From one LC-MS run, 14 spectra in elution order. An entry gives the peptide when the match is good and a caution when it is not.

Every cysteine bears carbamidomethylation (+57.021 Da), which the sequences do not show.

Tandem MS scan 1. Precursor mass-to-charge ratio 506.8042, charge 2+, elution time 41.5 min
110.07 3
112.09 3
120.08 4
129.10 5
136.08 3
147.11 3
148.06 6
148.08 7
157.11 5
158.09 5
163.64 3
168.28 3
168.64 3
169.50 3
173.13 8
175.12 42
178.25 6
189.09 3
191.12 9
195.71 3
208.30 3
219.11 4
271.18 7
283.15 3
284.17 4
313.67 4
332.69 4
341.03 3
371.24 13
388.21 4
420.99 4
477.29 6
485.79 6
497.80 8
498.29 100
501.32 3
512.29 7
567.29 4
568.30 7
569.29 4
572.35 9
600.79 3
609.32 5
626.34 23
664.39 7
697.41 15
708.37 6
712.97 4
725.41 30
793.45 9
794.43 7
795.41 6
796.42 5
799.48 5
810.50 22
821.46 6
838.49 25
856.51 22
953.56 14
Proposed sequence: RQLNNVLR (0.65)
Measured neutral mass: 1011.594 Da
Ions assigned: prec-NH3++ (498.29), y1 (175.12), b6 (725.41), b7 (838.49), b5 (626.34), a7 (810.50), y7 (856.51), a6 (697.41), prec-H2O++ (497.80), b4 (512.29), y2-NH3 (271.18), b7-NH3 (821.46), y1-NH3 (158.09), b5-NH3 (609.32), y1-H2O (157.11), b5++ (313.67), y4 (501.32), imm R-NH3 (112.09)

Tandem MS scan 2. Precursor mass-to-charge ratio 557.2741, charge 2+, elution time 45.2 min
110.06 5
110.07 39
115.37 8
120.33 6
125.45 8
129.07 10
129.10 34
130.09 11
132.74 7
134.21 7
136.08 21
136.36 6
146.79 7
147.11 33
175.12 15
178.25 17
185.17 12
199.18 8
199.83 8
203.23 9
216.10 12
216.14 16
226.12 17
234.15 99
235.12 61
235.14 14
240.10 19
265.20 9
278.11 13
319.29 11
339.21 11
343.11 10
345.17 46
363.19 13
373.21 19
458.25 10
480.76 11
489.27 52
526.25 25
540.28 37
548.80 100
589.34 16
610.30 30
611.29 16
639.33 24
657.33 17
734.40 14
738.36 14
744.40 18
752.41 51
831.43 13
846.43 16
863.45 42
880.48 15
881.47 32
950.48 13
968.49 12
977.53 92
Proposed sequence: no reliable match
Measured neutral mass: 1112.534 Da
A peptide near this m/z would explain some peaks: HPQLLYESK, charge 2, m/z 557.80; its peaks: y1 (147.11), y2 (234.15), b2 (235.12), y3 (363.19), y4 (526.25), b5 (589.34), y5 (639.33), b6 (752.41), y7 (880.48), y8 (977.53)

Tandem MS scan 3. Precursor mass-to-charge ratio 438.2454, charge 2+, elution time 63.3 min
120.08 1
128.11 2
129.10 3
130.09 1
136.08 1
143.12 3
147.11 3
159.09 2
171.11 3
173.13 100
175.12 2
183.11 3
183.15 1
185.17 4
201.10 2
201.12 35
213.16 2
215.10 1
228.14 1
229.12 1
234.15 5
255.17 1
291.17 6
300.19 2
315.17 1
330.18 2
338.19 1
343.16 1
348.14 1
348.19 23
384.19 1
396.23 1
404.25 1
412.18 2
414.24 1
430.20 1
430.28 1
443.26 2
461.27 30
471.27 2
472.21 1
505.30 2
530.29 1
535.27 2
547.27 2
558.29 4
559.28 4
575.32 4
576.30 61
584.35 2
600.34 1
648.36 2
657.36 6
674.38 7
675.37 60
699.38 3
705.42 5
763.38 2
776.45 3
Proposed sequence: TVVNVDTK (0.45)
Measured neutral mass: 874.476 Da
Ions assigned: a2 (173.13), y5 (576.30), y6 (675.37), b2 (201.12), y6-H2O (657.36), y5-NH3 (559.28), y5-H2O (558.29), y1-H2O (129.10), y1 (147.11), b2-H2O (183.11), b3 (300.19), internal VD (215.10), y1-NH3 (130.09), b4 (414.24), b4-H2O (396.23), y6++ (338.19)

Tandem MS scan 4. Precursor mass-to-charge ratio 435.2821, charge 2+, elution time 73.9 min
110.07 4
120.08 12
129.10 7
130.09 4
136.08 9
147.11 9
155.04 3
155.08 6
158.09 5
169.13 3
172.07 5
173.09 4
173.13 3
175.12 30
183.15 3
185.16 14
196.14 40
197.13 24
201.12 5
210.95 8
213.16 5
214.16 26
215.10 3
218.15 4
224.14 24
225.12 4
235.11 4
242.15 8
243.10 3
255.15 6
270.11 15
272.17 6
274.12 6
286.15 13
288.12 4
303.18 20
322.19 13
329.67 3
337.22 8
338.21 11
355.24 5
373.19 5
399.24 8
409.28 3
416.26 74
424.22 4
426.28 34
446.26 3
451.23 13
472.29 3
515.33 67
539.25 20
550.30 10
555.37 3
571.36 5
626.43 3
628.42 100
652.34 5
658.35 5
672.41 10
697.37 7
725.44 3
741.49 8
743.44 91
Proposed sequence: QLLVIQR (0.98)
Measured neutral mass: 868.550 Da | Residues the ladder does not order: none
Ions assigned: y5 (628.42), y3 (416.26), y4 (515.33), prec-H2O++ (426.28), y1 (175.12), a2 (214.16), b2-H2O (224.14), y2 (303.18), internal LV-CO (185.16), y2-NH3 (286.15), b3-NH3 (338.21), b2 (242.15), b3-H2O (337.22), y6 (741.49), y3-NH3 (399.24), internal LV (213.16), b3 (355.24), y1-NH3 (158.09), b2-NH3 (225.12)

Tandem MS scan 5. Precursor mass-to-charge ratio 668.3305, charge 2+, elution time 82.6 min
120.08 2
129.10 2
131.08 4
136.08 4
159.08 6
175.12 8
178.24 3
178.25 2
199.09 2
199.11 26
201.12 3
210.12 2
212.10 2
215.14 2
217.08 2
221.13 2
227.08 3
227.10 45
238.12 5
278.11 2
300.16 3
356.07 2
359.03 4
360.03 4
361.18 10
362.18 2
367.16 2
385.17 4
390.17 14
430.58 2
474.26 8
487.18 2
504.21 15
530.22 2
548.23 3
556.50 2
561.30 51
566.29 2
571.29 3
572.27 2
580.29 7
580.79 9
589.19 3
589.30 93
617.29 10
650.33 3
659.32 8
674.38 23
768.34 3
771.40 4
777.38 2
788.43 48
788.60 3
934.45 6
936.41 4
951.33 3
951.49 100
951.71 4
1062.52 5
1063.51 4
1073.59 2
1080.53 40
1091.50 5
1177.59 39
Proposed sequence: unassigned
Measured neutral mass: 1334.646 Da

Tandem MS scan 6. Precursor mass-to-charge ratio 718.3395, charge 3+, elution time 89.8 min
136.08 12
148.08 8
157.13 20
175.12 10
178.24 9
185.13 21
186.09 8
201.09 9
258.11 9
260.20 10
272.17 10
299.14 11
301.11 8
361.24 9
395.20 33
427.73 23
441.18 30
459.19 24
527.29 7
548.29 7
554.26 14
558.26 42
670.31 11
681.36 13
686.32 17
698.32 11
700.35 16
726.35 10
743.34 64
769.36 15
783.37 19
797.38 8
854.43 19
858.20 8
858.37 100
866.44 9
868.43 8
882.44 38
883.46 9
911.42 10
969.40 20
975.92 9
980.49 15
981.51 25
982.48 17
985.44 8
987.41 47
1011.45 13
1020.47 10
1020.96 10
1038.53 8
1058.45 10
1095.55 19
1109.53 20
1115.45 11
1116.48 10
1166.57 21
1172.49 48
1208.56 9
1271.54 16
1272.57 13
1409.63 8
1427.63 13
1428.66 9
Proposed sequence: unidentified
Measured neutral mass: 2151.997 Da

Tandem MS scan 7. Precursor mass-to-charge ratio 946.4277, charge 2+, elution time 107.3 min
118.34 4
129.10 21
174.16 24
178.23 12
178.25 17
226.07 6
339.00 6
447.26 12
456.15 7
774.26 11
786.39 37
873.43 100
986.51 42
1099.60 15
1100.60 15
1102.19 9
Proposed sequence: unassigned
Measured neutral mass: 1890.841 Da

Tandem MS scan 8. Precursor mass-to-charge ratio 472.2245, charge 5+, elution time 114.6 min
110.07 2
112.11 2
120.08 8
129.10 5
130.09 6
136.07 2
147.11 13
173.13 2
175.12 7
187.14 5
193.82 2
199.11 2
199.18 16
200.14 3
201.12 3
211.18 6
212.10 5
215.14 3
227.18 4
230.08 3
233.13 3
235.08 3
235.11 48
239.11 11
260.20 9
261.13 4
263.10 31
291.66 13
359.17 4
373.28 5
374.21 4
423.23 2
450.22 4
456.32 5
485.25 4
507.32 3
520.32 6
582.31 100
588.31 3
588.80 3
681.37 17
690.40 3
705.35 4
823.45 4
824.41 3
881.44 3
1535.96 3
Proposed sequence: no confident match
Measured neutral mass: 2356.086 Da

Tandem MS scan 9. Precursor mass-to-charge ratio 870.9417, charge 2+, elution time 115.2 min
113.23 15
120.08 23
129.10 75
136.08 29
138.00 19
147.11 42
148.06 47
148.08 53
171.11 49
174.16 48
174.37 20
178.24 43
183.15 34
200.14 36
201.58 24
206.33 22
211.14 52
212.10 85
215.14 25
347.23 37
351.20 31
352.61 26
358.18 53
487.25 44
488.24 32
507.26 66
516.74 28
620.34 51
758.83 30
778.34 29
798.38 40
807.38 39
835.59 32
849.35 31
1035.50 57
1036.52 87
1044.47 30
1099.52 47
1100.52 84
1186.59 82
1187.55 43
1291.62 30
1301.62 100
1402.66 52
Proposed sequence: unassigned
Measured neutral mass: 1739.869 Da

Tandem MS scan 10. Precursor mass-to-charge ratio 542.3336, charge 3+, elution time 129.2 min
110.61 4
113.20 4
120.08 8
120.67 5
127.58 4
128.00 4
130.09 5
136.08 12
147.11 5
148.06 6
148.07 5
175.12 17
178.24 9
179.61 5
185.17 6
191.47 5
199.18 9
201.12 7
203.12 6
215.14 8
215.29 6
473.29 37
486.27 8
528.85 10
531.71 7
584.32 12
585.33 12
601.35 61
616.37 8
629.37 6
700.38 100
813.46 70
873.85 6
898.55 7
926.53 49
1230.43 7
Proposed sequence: none found
Measured neutral mass: 1623.979 Da

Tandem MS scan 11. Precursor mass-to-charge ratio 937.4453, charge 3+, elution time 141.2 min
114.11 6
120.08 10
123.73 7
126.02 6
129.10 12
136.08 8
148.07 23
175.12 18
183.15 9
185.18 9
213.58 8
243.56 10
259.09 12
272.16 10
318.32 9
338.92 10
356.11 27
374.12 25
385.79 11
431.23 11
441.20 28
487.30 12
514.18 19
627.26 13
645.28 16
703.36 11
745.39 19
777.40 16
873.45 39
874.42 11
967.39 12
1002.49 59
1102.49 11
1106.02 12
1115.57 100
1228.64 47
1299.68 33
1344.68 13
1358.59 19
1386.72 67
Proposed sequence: unassigned
Measured neutral mass: 2809.314 Da

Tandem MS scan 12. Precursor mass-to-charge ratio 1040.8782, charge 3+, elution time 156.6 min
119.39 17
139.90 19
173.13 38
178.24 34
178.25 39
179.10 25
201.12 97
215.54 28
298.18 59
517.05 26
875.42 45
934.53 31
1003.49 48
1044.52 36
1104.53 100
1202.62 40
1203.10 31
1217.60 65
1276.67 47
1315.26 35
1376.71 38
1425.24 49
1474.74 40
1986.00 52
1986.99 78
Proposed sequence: unknown
Measured neutral mass: 3119.613 Da

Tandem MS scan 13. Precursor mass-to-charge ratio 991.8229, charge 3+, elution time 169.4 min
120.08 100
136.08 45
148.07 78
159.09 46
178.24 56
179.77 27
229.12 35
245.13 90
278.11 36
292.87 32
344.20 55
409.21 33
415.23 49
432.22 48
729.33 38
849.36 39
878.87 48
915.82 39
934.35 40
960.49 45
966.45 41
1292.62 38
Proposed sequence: unidentified
Measured neutral mass: 2972.447 Da

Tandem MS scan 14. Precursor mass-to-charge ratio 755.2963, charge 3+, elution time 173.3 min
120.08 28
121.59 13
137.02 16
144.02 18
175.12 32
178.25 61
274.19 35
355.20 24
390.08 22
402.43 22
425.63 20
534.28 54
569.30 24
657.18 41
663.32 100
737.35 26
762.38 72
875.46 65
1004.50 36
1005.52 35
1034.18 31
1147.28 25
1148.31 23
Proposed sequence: not identified
Measured neutral mass: 2262.867 Da

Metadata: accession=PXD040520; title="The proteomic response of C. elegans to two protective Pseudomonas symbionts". Sample from Caenorhabditis elegans. The sample: material: whole body; genotype: wild type; treatment: Escherichia coli OP50 (control); time: 12 h post L4 (young adult); medium: peptone-free medium plates. Proteins were digested with trypsin. Acquisition: HCD on Orbitrap Fusion Lumos.